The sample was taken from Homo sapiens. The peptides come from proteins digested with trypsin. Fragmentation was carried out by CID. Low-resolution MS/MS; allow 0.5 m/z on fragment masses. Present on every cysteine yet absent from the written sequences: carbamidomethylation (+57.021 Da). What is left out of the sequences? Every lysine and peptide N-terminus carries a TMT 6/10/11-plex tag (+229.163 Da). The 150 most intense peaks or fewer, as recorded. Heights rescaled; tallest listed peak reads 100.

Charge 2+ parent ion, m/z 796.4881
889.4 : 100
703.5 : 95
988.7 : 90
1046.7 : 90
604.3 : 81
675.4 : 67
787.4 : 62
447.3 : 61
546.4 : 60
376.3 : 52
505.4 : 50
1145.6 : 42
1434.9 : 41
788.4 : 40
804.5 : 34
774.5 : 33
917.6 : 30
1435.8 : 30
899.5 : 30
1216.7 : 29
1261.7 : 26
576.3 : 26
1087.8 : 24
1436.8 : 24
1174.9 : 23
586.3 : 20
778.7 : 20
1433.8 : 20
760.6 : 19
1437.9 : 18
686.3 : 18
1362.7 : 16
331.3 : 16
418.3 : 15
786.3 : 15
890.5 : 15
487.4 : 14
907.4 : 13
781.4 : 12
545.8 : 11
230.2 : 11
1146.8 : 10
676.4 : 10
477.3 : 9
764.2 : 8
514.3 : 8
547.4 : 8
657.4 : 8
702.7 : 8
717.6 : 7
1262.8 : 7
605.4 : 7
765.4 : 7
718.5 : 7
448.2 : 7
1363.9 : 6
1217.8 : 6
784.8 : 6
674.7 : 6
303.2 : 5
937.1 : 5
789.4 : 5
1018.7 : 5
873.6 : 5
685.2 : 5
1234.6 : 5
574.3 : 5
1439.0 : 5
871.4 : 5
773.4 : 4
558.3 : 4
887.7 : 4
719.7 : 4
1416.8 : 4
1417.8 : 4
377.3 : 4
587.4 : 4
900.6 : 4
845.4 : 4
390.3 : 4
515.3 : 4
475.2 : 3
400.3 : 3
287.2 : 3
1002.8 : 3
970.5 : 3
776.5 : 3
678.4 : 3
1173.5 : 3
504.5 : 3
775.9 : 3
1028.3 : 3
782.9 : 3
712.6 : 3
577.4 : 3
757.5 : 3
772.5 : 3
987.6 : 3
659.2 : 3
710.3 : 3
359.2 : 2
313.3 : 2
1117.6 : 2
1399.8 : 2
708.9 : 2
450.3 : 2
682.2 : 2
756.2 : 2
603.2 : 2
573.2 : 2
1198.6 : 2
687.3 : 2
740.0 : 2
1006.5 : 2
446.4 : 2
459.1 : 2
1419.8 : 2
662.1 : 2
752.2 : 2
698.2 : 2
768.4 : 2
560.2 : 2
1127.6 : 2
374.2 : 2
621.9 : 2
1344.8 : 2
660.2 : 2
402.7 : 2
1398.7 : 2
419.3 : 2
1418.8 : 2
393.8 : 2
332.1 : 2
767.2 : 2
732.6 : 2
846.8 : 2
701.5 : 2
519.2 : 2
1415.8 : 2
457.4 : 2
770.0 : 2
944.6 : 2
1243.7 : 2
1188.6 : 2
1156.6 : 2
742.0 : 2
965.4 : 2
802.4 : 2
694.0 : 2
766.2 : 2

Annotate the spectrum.
376.3 (y1 +K); 447.3 (y2 +A); 546.4 (y3 +V); 675.4 (y4 +E); 889.4 (y6 +TL); 988.7 (y7 +V); 1087.8 (y8 +V); 1174.9 (y9 +S); 1261.7 (y10 +S); 331.3 (b1 +T); 418.3 (b2 +S); 505.4 (b3 +S); 604.3 (b4 +V); 703.5 (b5 +V); 804.5 (b6 +T); 917.6 (b7 +L); 1046.7 (b8 +E); 1145.6 (b9 +V); 1216.7 (b10 +A); 359.2 (y1-NH3); 657.4 (y4-H2O); 400.3 (b2-H2O); 487.4 (b3-H2O); 586.3 (b4-H2O); 786.3 (b6-H2O); 899.5 (b7-H2O); 303.2 (a1); 390.3 (a2); 477.3 (a3); 576.3 (a4); 787.4 (parent-H2O++); 377.3 (y1 M+1); 419.3 (b2 M+1); 448.2 (y2 M+1); 547.4 (y3 M+1); 587.4 (b4-H2O M+1); 605.4 (b4 M+1); 676.4 (y4 M+1); 890.5 (y6 M+1); 900.6 (b7-H2O M+1); 1146.8 (b9 M+1); 1217.8 (b10 M+1); 1262.8 (y10 M+1)

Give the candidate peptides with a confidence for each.
  TSSVVTLEVAK [99%]

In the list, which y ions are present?
y1, y2, y3, y4, y6, y7, y8, y9 and y10.